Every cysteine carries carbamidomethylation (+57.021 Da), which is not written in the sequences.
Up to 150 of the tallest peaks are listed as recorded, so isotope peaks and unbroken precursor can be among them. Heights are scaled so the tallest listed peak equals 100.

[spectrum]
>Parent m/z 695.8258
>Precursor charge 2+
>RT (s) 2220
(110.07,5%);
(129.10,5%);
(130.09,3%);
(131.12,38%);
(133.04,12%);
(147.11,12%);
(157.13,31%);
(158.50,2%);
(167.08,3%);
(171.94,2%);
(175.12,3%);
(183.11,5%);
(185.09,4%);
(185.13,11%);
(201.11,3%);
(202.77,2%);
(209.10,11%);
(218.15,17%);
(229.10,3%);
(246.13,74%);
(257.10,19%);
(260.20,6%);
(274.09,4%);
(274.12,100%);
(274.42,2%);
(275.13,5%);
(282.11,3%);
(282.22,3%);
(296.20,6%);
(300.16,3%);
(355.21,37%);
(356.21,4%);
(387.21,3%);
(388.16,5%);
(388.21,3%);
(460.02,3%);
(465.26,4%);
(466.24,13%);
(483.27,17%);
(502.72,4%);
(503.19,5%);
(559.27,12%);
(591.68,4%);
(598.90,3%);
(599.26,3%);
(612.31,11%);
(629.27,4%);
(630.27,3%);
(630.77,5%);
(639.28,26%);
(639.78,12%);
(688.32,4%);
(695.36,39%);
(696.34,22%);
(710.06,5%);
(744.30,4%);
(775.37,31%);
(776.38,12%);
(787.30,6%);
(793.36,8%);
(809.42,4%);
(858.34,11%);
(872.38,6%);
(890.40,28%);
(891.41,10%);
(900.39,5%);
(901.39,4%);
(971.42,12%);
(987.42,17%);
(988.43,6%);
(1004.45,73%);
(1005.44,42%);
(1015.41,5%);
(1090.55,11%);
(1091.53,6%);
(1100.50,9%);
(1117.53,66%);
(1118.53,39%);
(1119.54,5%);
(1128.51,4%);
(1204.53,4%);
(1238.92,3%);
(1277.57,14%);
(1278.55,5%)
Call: ICINDYEQHAK
Certainty: 99%
Mass error: +1.7 ppm
Backbone bonds with an ion: 10 of 10
Protein: 2-Hydroxyacid oxidase 1 (HAO1, Q9UJM8)
Neutral mass: 1389.637 Da
What each peak is:
* 147.11 = y(1)
* 218.15 = y(2)
* 355.21 = y(3)
* 483.27 = y(4)
* 612.31 = y(5)
* 775.37 = y(6)
* 890.40 = y(7)
* 1004.45 = y(8)
* 502.72 = y(8)^2+
* 1117.53 = y(9)
* 559.27 = y(9)^2+
* 1277.57 = y(10)
* 639.28 = y(10)^2+
* 274.12 = b(2)
* 387.21 = b(3)
* 129.10 = y(1)-18
* 130.09 = y(1)-17
* 465.26 = y(4)-18
* 466.24 = y(4)-17
* 872.38 = y(7)-18
* 987.42 = y(8)-17
* 1100.50 = y(9)-17
* 630.77 = y(10)-17^2+
* 246.13 = a(2)
* 209.10 = int(HA)
* 503.19 = int(CIND)
* 110.07 = imm. H
* 133.04 = imm. C(cam)
* 275.13 = b(2) iso1
* 356.21 = y(3) iso1
* 639.78 = y(10)^2+ iso1
* 776.38 = y(6) iso1
* 891.41 = y(7) iso1
* 988.43 = y(8)-17 iso1
* 1005.44 = y(8) iso1
* 1118.53 = y(9) iso1
* 1119.54 = y(9) iso2

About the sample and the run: The sample was obtained from Homo sapiens. Fragmentation used: HCD.